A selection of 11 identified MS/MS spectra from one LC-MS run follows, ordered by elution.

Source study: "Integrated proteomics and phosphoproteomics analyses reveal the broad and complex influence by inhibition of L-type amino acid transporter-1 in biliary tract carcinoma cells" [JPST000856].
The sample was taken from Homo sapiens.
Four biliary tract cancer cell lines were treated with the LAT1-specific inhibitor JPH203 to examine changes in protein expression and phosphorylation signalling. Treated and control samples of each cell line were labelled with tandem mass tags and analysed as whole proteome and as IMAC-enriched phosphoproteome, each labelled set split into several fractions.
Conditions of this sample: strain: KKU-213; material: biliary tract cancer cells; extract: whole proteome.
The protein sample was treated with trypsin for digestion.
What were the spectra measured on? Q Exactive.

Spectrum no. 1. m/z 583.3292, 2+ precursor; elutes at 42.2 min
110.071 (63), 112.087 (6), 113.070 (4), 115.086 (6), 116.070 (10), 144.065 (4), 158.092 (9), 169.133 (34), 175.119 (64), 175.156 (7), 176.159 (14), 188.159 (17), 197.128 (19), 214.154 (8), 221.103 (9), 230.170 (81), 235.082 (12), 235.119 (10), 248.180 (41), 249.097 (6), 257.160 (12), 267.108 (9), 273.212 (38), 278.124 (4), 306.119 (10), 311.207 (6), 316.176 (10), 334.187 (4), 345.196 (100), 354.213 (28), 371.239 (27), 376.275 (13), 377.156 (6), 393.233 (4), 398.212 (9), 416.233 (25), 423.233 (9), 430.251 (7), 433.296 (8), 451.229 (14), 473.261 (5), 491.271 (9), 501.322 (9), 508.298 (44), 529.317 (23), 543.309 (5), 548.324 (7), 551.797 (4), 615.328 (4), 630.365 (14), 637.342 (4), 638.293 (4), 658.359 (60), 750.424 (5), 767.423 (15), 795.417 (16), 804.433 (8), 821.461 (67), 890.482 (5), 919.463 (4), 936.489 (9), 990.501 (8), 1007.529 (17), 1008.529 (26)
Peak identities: immonium H = 110.07, immonium R-NH3 = 112.09, y1-NH3+ = 158.09, int(PV-CO) = 169.13, y1+ = 175.12, int(PV) = 197.13, intact tag = 230.17, int(HP) = 235.12, int(EH-H2O) = 249.10, y2-NH3+ = 257.16, int(EH) = 267.11, int(HPV) = 334.19, b1+ = 345.20, y3-NH3+ = 354.21, y3+ = 371.24, b5++ = 398.21, b2+ = 416.23, int(AIEH) = 451.23, y4-NH3+ = 491.27, a3+ = 501.32, y4+ = 508.30, b3+ = 529.32, a4+ = 630.37, y5+ = 637.34, b4+ = 658.36, y6+ = 750.42, a5+ = 767.42, b5+ = 795.42, y7-NH3+ = 804.43, y7+ = 821.46
Match: [TMT6plex]-N[Deamidated]AIEHPVR [secure]

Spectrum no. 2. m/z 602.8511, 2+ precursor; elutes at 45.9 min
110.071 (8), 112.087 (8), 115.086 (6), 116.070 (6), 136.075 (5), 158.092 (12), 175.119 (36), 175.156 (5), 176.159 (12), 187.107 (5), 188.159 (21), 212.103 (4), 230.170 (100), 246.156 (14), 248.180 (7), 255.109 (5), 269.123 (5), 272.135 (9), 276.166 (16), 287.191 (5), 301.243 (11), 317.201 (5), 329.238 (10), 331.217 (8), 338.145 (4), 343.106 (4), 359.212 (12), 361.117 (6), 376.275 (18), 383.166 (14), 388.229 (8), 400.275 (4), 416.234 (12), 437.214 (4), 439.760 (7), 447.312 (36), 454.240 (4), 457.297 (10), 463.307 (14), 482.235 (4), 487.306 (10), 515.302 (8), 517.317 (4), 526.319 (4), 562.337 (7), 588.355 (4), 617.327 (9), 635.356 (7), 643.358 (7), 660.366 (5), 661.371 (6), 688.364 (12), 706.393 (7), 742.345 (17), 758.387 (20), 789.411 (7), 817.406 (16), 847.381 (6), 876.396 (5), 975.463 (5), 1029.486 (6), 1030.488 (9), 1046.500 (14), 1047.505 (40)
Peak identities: intact tag = 230.17, a1+ = 331.22, b1+ = 359.21, y1+ = 376.28, b2+ = 416.23, y2+ = 447.31, a3+ = 487.31, b3+ = 515.30, y3+ = 562.34, b4+ = 643.36, b5+ = 758.39
Match: [TMT6plex]-EGVQN[Deamidated]AK[TMT6plex] [secure]

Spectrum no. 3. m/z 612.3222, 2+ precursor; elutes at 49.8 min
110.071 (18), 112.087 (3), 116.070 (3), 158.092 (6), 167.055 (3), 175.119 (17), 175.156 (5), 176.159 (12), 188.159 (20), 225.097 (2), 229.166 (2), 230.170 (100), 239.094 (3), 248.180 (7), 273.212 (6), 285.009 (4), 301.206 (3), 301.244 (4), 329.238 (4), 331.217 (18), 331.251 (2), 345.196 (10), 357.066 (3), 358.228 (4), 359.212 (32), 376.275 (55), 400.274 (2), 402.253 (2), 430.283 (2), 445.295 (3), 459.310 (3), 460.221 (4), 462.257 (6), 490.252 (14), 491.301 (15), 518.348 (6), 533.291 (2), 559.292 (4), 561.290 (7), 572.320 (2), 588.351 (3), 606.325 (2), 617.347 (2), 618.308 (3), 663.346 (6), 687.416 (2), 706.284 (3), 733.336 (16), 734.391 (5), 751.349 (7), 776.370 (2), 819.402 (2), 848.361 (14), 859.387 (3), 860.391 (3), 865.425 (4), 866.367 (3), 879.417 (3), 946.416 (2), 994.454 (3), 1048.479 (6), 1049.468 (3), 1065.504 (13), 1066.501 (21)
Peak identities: intact tag = 230.17, a1+ = 331.22, b1+ = 359.21, y1+ = 376.28, a2+ = 462.26, b2+ = 490.25, y2+ = 491.30, a3+ = 533.29, b3+ = 561.29, y3+ = 606.33, b4+ = 618.31, y4+ = 663.35, b5+ = 733.34, y5+ = 734.39, b6+ = 848.36, y6+ = 865.43
Match: [TMT6plex]-EMAGDN[Deamidated]K[TMT6plex] [secure]

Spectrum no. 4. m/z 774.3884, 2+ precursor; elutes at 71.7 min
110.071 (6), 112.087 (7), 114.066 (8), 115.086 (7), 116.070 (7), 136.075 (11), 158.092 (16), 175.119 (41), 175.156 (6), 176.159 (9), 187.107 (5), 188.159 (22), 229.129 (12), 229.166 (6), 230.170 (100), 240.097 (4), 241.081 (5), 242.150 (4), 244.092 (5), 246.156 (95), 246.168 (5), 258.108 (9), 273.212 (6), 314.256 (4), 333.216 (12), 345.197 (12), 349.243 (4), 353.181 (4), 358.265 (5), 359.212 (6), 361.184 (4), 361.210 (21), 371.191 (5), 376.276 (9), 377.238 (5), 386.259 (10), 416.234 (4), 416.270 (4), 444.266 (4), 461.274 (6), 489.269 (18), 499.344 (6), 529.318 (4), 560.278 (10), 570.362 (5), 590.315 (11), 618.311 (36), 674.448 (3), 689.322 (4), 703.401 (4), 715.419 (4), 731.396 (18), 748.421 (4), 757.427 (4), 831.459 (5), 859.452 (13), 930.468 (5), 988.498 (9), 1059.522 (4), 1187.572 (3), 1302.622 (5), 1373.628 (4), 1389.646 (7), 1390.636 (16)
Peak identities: immonium R-NH3 = 112.09, y1-NH3+ = 158.09, y1+ = 175.12, y2-NH3+ = 229.13, intact tag = 230.17, int(QE-H2O) = 240.10, int(LQ) = 242.15, int(QN[Deamidated]) = 244.09, y2+ = 246.16, int(QE) = 258.11, a1+ = 333.22, int(QEL-H2O) = 353.18, y3+ = 361.18, b1+ = 361.21, int(QEL) = 371.19, a2+ = 461.27, b2+ = 489.27, y5+ = 560.28, a3+ = 590.32, b3+ = 618.31, y6+ = 689.32, a4+ = 703.40, b4+ = 731.40, a5+ = 831.46, b5+ = 859.45, y8+ = 930.47, b6+ = 988.50, b7+ = 1059.52, b9+ = 1302.62
Match: [TMT6plex]-MQELQEAQN[Deamidated]AR [secure]

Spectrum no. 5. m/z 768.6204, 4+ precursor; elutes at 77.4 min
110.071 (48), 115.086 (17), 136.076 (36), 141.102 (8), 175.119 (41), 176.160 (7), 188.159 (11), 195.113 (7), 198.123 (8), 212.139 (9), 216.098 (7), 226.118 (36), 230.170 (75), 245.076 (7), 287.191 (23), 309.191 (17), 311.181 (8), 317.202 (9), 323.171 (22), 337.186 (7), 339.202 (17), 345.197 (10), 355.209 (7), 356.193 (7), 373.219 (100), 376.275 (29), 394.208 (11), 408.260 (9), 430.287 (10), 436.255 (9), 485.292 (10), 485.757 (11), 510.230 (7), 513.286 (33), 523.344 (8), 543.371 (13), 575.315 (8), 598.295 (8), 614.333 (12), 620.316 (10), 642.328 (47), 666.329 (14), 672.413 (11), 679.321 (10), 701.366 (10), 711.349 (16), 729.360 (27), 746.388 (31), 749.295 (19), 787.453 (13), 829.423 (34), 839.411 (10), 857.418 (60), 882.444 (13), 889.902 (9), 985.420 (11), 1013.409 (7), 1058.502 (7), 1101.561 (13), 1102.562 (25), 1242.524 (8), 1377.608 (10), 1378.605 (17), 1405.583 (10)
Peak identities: immonium Y = 136.08, y1+ = 175.12, int(APG) = 226.12, intact tag = 230.17, b1+ = 287.19, int(QPP) = 323.17, int(PQL) = 339.20, y3-H2O+ = 355.21, y3-NH3+ = 356.19, y3+ = 373.22, int(PPQL) = 436.26, a3+ = 485.29, y9++ = 485.76, b3+ = 513.29, a4+ = 614.33, b4+ = 642.33, y12++ = 679.32, a5+ = 701.37, b5-H2O+ = 711.35, b5+ = 729.36, a6+ = 829.42, b6-H2O+ = 839.41, b6+ = 857.42, y8-NH3+ = 882.44, y19++ = 1058.50
Match: [TMT6plex]-GPEESQPPQLYAADEEEAPGTRDPTR as its M+2 isotope [probable]

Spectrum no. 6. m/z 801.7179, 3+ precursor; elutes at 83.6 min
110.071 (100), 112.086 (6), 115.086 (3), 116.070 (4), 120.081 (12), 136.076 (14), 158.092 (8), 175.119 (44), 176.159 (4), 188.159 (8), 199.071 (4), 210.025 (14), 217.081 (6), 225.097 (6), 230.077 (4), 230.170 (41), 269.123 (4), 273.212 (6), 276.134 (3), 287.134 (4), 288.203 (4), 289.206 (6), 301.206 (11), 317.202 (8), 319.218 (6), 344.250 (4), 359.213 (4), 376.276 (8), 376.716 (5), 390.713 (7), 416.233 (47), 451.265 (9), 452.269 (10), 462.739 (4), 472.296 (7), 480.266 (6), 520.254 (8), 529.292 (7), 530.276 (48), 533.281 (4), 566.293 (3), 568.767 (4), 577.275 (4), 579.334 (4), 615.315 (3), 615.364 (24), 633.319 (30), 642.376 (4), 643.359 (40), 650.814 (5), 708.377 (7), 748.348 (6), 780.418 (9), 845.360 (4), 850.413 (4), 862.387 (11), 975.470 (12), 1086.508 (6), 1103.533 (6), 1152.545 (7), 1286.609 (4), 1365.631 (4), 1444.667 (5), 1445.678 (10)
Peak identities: immonium H = 110.07, immonium R-NH3 = 112.09, immonium F = 120.08, y1-NH3+ = 158.09, y1+ = 175.12, int(SE-H2O) = 199.07, int(SE) = 217.08, int(HS) = 225.10, int(N[Deamidated]N) = 230.08, intact tag = 230.17, a1+ = 273.21, int(FQ) = 276.13, y2-NH3+ = 287.13, b1+ = 301.21, b5++ = 390.71, b2+ = 416.23, b7++ = 462.74, b8++ = 520.25, b3+ = 530.28, b9-NH3++ = 568.77, b9++ = 577.28, a4+ = 615.36, y5+ = 633.32, b4+ = 643.36, b10++ = 650.81, y6+ = 748.35, b5+ = 780.42, y7-NH3+ = 845.36, y7+ = 862.39, y8+ = 975.47, y9-NH3+ = 1086.51, y9+ = 1103.53
Match: [TMT6plex]-AN[Deamidated]NLHSGDNFQLNDSEIER [secure]

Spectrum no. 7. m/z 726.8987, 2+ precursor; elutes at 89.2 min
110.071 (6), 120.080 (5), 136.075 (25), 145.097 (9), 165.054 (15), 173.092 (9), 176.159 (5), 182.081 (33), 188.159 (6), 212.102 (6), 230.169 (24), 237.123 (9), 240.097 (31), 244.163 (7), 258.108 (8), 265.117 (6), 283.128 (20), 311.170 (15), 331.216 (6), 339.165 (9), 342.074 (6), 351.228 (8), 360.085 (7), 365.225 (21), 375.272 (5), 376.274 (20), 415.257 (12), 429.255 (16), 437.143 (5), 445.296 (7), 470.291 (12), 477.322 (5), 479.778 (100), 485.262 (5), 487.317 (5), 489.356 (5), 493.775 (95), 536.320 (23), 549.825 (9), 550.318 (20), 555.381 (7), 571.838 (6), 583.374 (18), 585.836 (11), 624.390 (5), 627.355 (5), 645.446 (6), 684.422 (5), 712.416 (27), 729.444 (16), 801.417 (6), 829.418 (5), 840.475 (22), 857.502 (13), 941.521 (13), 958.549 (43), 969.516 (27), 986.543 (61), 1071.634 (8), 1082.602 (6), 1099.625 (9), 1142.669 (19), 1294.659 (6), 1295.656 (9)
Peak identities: immonium Y = 136.08, int(AT-CO) = 145.10, int(AT) = 173.09, y1+ = 182.08, intact tag = 230.17, int(EQ-H2O) = 240.10, int(EQ) = 258.11, y2-H2O+ = 265.12, y2+ = 283.13, b1+ = 331.22, b5++ = 429.26, b2-NH3+ = 470.29, b6-NH3++ = 485.26, b2+ = 487.32, b6++ = 493.78, b7++ = 550.32, b3-NH3+ = 583.37, b8++ = 585.84, b9-H2O++ = 627.36, b4-NH3+ = 712.42, b4+ = 729.44, b5-NH3+ = 840.48, b5+ = 857.50, a6+ = 958.55, b6-NH3+ = 969.52, b6+ = 986.54, a7+ = 1071.63, b7-NH3+ = 1082.60, b7+ = 1099.63
Match: [TMT6plex]-TRLEQEIATY [secure]

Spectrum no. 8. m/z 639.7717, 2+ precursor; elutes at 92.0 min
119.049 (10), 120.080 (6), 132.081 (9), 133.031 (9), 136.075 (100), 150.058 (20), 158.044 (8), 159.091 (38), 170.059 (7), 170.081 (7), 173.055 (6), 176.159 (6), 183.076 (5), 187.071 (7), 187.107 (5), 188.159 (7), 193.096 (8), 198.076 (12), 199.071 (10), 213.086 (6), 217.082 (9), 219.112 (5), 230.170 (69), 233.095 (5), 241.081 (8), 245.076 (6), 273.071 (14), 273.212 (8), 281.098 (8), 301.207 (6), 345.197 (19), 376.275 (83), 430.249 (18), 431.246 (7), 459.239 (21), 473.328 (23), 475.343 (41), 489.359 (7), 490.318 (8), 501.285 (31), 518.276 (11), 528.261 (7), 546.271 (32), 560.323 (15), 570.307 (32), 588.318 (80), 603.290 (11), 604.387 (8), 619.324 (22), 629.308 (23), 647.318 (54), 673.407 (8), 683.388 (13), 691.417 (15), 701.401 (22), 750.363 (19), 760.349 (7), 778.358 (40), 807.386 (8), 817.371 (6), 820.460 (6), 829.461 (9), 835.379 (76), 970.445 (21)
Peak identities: immonium Y = 136.08, y1+ = 150.06, intact tag = 230.17, y2+ = 281.10, b1+ = 345.20, a2+ = 431.25, b2+ = 459.24, a3+ = 518.28, b3-H2O+ = 528.26, b3+ = 546.27, a4+ = 619.32, b4-H2O+ = 629.31, b4+ = 647.32, a5+ = 750.36, b5-H2O+ = 760.35, b5+ = 778.36, a6+ = 807.39, b6-H2O+ = 817.37, b6+ = 835.38
Match: [TMT6plex]-DNSTMGYMM [secure]

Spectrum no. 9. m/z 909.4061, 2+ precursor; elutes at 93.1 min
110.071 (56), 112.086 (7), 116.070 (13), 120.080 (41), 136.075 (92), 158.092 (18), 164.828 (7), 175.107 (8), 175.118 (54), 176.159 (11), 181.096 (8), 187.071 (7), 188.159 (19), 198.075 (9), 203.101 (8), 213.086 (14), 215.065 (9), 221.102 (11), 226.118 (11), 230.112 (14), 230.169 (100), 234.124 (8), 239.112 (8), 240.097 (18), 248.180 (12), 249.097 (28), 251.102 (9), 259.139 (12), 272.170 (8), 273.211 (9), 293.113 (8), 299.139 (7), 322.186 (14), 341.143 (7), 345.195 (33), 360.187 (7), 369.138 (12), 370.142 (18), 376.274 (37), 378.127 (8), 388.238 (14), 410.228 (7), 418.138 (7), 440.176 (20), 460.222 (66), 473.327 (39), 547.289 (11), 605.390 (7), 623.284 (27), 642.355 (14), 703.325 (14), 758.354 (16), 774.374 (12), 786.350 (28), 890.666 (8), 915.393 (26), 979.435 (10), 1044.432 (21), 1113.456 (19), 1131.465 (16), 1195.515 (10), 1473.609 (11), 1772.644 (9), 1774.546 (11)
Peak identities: immonium R-NH3 = 112.09, immonium F = 120.08, immonium Y = 136.08, y1-NH3+ = 158.09, int(TT-CO) = 175.11, y1+ = 175.12, int(TT) = 203.10, intact tag = 230.17, int(SY) = 251.10, y2-NH3+ = 259.14, int(YE) = 293.11, b1+ = 345.20, y3-NH3+ = 360.19, b2+ = 460.22, b3+ = 623.28, a4+ = 758.35, y6+ = 774.37, b4+ = 786.35, b5+ = 915.39, b6+ = 1044.43, b7-H2O+ = 1113.46, b7+ = 1131.47, y9+ = 1195.52, y11+ = 1473.61
Match: [TMT6plex]-DDYYEESYFTTR [secure]

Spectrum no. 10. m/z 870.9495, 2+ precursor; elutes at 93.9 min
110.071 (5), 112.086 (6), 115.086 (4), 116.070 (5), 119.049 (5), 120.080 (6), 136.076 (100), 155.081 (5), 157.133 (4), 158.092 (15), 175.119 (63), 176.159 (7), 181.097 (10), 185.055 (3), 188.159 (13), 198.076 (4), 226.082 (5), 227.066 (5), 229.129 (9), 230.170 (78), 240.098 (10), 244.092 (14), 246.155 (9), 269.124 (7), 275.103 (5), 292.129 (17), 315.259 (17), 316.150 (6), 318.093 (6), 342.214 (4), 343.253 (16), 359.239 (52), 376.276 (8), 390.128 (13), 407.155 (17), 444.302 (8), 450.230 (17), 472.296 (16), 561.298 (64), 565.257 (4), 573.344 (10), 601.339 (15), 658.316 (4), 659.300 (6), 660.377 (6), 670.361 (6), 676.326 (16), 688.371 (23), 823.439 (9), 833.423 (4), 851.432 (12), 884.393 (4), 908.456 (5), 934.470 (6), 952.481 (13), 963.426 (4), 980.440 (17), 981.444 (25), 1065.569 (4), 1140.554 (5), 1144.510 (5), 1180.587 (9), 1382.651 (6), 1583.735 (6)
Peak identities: immonium R-NH3 = 112.09, immonium Y = 136.08, y1-NH3+ = 158.09, y1+ = 175.12, y2-NH3+ = 229.13, intact tag = 230.17, y2+ = 246.16, a1+ = 315.26, int(LN[Deamidated]S) = 316.15, int(N[Deamidated]SD) = 318.09, y3-NH3+ = 342.21, b1+ = 343.25, y3+ = 359.24, a2+ = 444.30, b2+ = 472.30, y5+ = 561.30, a3+ = 573.34, b3+ = 601.34, y6-H2O+ = 658.32, y6-NH3+ = 659.30, a4+ = 660.38, b4-H2O+ = 670.36, y6+ = 676.33, b4+ = 688.37, a5+ = 823.44, b5-H2O+ = 833.42, b5+ = 851.43, b6-H2O+ = 934.47, b6+ = 952.48, b7+ = 1065.57, y10+ = 1140.55, b8+ = 1180.59, b10+ = 1382.65
Match: [TMT6plex]-LEESYTLN[Deamidated]SDLAR [secure]

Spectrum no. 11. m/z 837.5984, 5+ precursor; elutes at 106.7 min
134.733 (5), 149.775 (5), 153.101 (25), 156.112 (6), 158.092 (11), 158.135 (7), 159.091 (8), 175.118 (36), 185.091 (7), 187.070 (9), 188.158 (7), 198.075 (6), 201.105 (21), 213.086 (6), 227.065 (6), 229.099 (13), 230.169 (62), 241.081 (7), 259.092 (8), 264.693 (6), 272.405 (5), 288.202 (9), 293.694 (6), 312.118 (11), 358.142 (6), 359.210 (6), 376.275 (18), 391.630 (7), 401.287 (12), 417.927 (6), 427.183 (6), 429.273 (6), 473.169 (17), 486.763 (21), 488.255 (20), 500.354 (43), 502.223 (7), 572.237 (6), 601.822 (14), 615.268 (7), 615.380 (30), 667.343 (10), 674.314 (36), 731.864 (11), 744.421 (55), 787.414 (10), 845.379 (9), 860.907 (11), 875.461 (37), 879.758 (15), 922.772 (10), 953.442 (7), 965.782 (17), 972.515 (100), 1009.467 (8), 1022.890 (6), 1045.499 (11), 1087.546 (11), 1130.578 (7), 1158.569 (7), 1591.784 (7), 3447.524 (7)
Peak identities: y1-NH3+ = 158.09, y1+ = 175.12, int(DP-CO) = 185.09, int(AD) = 187.07, int(PM-CO) = 201.11, int(DP) = 213.09, int(PM) = 229.10, intact tag = 230.17, int(EE-H2O) = 241.08, int(EE) = 259.09, y2+ = 288.20, int(PME) = 358.14, b1+ = 359.21, y3+ = 401.29, int(DPME) = 473.17, y8++ = 486.76, b2+ = 488.26, y4+ = 500.35, int(PMEDV) = 572.24, b7++ = 601.82, y5+ = 615.38, b8++ = 667.34, b4+ = 674.31, b9++ = 731.86, y6+ = 744.42, b6+ = 845.38, b11++ = 860.91, y7+ = 875.46, y8+ = 972.52, y9+ = 1087.55, y10+ = 1158.57
Match: [TMT6plex]-EEADGNK[TMT6plex]MEEEEGAK[TMT6plex]GEDEEMADPMEDVIIR as its M+1 isotope [secure]